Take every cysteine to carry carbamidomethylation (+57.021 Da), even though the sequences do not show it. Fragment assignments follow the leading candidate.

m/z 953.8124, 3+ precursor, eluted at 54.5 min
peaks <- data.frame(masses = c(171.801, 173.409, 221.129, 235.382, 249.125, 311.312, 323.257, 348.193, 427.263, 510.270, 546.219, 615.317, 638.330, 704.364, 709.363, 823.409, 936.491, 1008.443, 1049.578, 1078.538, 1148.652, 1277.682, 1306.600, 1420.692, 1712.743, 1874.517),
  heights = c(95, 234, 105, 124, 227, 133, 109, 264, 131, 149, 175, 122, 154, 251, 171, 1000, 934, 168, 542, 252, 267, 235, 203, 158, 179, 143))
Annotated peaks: a2+ at 221.129 | b2+ at 249.125 | b3+ at 348.193 | y4+ at 510.270 | int(PEGFD) at 546.219 | b6-H2O+ at 615.317 | y5+ at 638.330 | b7+ at 704.364 | y6+ at 709.363 | y7+ at 823.409 | y8+ at 936.491 | y9+ at 1049.578 | y19++ at 1078.538 | y10+ at 1148.652 | y11+ at 1277.682 | b13+ at 1306.600
Hits:
1) TFVVGEAPEGFDGLYEVLLNAQTYAR, 90%
Mods: none; Elemental formula: C131H195N31O41; Theoretical neutral mass: 2858.4127 Da; Precursor mass error: +0.9 ppm; Explained intensity: 77%; Protein match: Putative peptidase (FEAC_01050, A0A0D8FXW7); Precursor neutral mass: 2858.415 Da

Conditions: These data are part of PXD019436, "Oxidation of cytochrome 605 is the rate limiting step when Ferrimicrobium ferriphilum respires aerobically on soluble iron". This one is from Ferrimicrobium acidiphilum DSM 19497. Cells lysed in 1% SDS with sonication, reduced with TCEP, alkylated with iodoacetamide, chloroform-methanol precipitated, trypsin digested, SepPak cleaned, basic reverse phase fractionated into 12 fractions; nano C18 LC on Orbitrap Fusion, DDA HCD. Sample details: strain: DSM 19497; material: cells. Enzyme used for proteolysis: trypsin. The instrument was Orbitrap Fusion, and the fragmentation method was HCD.